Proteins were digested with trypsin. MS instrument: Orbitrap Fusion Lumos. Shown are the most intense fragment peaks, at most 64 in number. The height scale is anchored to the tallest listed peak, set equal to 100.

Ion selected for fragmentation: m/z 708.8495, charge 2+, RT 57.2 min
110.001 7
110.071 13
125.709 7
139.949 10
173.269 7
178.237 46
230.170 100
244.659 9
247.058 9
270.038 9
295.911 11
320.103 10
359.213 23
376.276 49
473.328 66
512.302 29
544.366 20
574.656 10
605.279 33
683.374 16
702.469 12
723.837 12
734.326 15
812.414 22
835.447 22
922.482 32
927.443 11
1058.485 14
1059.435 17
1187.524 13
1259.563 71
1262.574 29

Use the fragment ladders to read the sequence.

The precursor sits at m/z 708.8495 with charge 2+, so the neutral mass is 1415.684 Da.

y series (read from the C-terminus; start 19.018, water plus a proton):
y1 376.276: +357.258 = K(+229.16)
y3 683.374: +307.098 = a gap that may be C(+57.02) + F (this step gives no order)
y4 812.414: +129.040 = E
y5 927.443: +115.029 = D
y6 1058.485: +131.042 = M
The whole peptide (MH+) lies 358.21 above the last y ion, matching E with the terminal +229.16

b ladder, starting at 1.007 for a proton, read from the N-terminus:
b1 359.213: +358.206 = E with the terminal +229.16
b3 605.279: +246.066 = a gap that may be D + M (this step gives no order)
b4 734.326: +129.047 = E
The last b ion falls 664.36 short of MH+ minus water, which corresponds to an unresolved gap

What the steps support is [+229.1629]-EMDE{307.098}K[+229.1629]; they leave the rest open.

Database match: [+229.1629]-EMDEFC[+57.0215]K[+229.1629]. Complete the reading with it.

FC[+57.0215] weighs 307.099, for the gap of 307.098.
Whole peptide: calculated 1415.683 Da, measured 1415.684.

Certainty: 99%
Interpreted peaks:
376.276 y1 +K[+229.1629]
683.374 y3 +FC[+57.0215]
812.414 y4 +E
927.443 y5 +D
1058.485 y6 +M
359.213 b1 +[+229.1629]-E
605.279 b3 +MD
734.326 b4 +E
230.170 tag ion